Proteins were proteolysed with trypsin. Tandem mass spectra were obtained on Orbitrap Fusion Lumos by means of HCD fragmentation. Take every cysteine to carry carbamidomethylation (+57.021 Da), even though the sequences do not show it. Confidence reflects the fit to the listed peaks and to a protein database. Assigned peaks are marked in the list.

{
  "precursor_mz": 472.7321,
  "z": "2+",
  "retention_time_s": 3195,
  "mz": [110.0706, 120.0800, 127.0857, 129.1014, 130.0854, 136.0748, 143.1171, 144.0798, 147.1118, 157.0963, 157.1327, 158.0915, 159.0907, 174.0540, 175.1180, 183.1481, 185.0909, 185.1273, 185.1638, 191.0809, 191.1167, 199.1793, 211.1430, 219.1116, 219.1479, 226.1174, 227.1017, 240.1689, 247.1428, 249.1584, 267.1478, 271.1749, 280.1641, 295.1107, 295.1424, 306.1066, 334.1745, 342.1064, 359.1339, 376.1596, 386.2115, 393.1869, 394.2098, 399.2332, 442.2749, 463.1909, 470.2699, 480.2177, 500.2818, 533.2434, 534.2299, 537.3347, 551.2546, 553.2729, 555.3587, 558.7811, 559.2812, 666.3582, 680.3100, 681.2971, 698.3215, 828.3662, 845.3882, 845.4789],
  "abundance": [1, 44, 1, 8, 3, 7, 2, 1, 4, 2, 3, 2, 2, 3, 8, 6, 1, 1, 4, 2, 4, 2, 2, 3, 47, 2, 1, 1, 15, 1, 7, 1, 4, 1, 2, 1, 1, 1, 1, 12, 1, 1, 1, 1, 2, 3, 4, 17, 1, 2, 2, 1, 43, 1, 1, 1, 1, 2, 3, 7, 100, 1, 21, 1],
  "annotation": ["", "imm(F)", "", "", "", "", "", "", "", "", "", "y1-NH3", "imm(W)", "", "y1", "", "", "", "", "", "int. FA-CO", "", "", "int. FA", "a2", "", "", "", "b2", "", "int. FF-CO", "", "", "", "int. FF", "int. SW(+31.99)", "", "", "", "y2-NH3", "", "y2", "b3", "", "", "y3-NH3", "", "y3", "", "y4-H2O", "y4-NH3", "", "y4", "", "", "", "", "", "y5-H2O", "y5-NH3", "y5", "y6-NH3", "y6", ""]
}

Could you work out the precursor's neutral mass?
By the relation M = (m/z − 1.00728) × 2, M is 943.450 Da.

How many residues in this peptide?
Residues: 7.

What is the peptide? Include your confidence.
VFFASW(+31.99)R
How sure: 90%

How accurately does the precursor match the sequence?
The error is -5.9 ppm relative to the theoretical m/z of 472.7349.

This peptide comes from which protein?
Eosinophil peroxidase (Epx, P49290), residues 503 to 509 (not unique: other genes encoding it, 1).

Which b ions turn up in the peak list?
b2 and b3.

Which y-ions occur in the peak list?
y1, y2, y3, y4, y5 and y6.